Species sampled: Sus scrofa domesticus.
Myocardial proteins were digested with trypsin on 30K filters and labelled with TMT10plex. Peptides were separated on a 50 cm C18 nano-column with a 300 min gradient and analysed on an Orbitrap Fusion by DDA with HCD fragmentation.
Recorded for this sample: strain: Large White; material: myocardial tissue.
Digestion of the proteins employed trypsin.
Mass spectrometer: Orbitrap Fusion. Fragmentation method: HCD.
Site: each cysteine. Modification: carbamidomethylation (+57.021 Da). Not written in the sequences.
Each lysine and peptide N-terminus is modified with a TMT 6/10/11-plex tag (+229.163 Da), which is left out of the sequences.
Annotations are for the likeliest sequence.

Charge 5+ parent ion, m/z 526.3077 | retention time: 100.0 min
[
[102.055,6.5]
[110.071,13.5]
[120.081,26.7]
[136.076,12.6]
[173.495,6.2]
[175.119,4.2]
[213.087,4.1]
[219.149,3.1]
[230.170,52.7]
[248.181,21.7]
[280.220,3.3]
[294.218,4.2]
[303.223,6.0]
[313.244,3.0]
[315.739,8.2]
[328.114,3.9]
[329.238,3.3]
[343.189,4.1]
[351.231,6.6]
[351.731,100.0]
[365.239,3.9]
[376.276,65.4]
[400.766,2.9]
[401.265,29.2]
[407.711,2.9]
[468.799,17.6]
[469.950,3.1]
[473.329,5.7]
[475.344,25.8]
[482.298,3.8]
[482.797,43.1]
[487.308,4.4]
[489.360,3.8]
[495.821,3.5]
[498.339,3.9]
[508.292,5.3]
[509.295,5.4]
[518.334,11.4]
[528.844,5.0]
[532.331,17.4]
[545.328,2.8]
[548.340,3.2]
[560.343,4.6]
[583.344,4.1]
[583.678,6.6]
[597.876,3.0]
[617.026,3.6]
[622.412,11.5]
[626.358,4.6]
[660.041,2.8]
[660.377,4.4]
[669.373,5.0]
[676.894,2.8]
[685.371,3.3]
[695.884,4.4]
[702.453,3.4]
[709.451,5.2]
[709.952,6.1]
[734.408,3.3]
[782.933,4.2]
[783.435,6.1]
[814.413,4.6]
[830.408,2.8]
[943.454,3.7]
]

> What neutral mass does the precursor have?
2626.502 Da; that is (m/z − 1.00728) times 5.

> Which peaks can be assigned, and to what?
376.276 is y1 +K | 475.344 is y2 +V | 622.412 is y3 +F | 676.894 is y7^2 | 734.408 is y8^2 +D | 782.933 is y9^2 +P | 294.218 is b1^2 +K | 702.453 is b2 +D | 351.731 is b2^2 | 401.265 is b3^2 +V | 482.797 is b4^2 +Y | 532.331 is b5^2 +V | 695.884 is b8^2 +PDD | 583.344 is b9^3 +K | 626.358 is b10^3 +E | 669.373 is b11^3 +E | 213.087 is int PD | 328.114 is int PDD | 487.308 is int KE | 685.371 is int PDDK | 814.413 is int PDDKE | 943.454 is int PDDKEE | 102.055 is immonium E | 120.081 is immonium F | 136.076 is immonium Y | 230.170 is tag ion | 583.678 is b9^3 isotope | 783.435 is y9^2 isotope

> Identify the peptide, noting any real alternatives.
1. KDVYVPDDKEEFVK (prob. 0.99)